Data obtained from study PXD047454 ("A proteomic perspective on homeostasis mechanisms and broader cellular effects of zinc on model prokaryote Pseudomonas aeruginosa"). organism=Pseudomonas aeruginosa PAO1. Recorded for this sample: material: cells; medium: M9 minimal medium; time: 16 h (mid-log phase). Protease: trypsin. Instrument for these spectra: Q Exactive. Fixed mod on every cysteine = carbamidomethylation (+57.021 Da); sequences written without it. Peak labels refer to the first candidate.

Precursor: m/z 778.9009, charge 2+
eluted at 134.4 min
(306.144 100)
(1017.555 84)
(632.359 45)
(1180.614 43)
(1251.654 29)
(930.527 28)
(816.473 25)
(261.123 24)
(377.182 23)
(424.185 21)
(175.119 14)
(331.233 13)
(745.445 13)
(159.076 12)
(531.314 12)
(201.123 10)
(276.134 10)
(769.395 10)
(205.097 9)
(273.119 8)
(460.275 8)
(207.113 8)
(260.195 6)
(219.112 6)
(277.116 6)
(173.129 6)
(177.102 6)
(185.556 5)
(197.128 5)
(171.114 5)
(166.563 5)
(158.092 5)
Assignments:
| m/z | ion |
|---|---|
| 260.20 | y2 |
| 331.23 | y3 |
| 460.28 | y4 |
| 531.31 | y5 |
| 632.36 | y6 |
| 745.45 | y7 |
| 816.47 | y8 |
| 930.53 | y9 |
| 1017.56 | y10 |
| 1180.61 | y11 |
| 1251.65 | y12 |
| 159.08 | b2 |
| 306.14 | b3 |
| 377.18 | b4 |
| 177.10 | internal GF-CO |
| 205.10 | internal GF |
| 219.11 | internal FA |
| 273.12 | internal SNA |
| 276.13 | internal GFA |
Assignment: TGFAYSNAITAEALK
Certainty: 0.99
Modified residues: none
Cleavages seen: 12 of 14
Protein's organism: Pseudomonas aeruginosa